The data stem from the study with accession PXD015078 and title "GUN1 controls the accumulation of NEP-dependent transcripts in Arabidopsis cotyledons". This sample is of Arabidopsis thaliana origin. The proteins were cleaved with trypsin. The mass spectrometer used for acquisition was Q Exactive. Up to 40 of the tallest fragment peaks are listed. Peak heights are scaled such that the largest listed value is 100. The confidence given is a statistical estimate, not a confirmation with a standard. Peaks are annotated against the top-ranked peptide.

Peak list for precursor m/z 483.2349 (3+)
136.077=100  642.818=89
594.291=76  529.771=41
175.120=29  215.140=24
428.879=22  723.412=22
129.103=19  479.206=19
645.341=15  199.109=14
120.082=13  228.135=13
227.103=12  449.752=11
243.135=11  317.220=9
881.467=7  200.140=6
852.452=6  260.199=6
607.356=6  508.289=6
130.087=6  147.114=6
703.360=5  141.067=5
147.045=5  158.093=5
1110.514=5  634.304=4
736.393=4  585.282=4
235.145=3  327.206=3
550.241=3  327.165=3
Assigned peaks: 175.120 = y1 | 645.341 = y5 | 449.752 = y7++ | 529.771 = y8++ | 594.291 = y9++ | 642.818 = y10++ | 428.879 = y10+++ | 158.093 = y1-NH3 | 881.467 = y7-NH3 | 585.282 = y9-H2O++ | 634.304 = y10-NH3++ | 199.109 = int PE-CO | 215.140 = int EL-CO | 227.103 = int PE | 243.135 = int EL | 136.077 = imm Y
Putative peptide: YPEC(+57.02)PRPELMR [99%]
Mods: carbamidomethylation on C4
Elemental formula: C62H98N18O18S2
Monoisotopic mass: 1446.6748 Da
Precursor error: +5.6 ppm
Cleavages seen: 6 of 10
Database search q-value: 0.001
Neutral mass: 1446.683 Da
Order taken from the database: P5-R6, P7-M10